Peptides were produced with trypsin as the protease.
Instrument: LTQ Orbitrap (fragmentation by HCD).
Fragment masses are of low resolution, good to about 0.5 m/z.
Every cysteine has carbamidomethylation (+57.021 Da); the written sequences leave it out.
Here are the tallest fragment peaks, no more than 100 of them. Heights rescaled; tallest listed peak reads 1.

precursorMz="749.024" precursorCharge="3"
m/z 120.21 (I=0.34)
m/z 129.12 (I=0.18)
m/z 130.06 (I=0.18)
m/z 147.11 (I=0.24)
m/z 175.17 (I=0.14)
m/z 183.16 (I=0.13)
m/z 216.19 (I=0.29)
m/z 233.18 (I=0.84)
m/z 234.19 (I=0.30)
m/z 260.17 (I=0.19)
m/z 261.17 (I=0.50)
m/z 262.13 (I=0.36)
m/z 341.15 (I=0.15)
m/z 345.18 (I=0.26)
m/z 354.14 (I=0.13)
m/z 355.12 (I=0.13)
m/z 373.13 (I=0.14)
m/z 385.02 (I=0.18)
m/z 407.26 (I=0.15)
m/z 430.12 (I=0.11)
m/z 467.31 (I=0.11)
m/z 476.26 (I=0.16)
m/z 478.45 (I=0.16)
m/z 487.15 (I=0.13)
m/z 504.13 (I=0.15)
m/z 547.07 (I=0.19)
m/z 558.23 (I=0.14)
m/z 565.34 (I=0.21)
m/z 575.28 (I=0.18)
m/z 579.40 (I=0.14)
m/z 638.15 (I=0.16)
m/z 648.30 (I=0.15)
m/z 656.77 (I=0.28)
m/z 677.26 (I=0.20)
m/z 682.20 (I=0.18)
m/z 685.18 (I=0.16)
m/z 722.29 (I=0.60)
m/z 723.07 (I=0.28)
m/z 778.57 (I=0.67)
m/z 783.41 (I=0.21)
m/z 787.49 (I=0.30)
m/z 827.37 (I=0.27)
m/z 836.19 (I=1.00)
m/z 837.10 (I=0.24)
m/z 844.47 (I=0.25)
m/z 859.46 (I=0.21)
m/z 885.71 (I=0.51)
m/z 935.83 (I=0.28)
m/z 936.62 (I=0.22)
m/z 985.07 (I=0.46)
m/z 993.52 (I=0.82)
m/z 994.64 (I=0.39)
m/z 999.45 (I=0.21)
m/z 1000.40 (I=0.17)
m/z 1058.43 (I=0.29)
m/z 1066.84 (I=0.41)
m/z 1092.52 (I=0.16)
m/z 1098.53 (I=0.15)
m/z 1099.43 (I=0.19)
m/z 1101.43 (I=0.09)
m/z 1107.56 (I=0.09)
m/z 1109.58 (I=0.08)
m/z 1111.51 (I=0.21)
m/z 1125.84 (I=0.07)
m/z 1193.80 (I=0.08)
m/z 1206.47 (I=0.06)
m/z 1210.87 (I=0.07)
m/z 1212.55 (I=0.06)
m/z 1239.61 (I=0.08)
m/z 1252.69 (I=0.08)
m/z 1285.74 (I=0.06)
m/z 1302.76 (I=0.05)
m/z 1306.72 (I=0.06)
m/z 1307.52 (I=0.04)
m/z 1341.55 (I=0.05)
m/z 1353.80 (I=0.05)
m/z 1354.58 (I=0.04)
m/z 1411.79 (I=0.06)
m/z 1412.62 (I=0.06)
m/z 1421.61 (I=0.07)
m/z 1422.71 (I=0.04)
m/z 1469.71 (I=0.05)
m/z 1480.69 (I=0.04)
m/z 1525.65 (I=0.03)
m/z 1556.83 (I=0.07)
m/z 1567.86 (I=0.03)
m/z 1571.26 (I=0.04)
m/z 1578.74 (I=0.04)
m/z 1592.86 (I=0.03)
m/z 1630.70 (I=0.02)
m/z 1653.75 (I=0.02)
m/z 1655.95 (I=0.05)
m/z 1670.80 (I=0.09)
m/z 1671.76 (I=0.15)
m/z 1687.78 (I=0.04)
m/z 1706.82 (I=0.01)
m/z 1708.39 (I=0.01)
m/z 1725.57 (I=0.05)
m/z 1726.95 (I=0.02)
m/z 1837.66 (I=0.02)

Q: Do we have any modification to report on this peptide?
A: No, nothing to report.

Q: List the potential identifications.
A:
* IFNTVDSDNQDHFFSAFLK - 99%

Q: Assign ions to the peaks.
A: imm F = 120.21 | y1-H2O = 129.12 | y1-NH3 = 130.06 | y1 = 147.11 | a2 = 233.18 | y2 = 260.17 | b2 = 261.17 | y3 = 407.26 | b4 = 476.26 | y4 = 478.45 | b9++ = 504.13 | y5 = 565.34 | b5 = 575.28 | y11++ = 677.26 | y13++ = 778.57 | y14++ = 836.19 | y7 = 859.46 | y15++ = 885.71 | y16++ = 935.83 | y18++ = 1066.84 | y9 = 1111.51 | y10 = 1239.61 | y11 = 1353.80 | y14-NH3 = 1653.75 | y14 = 1670.80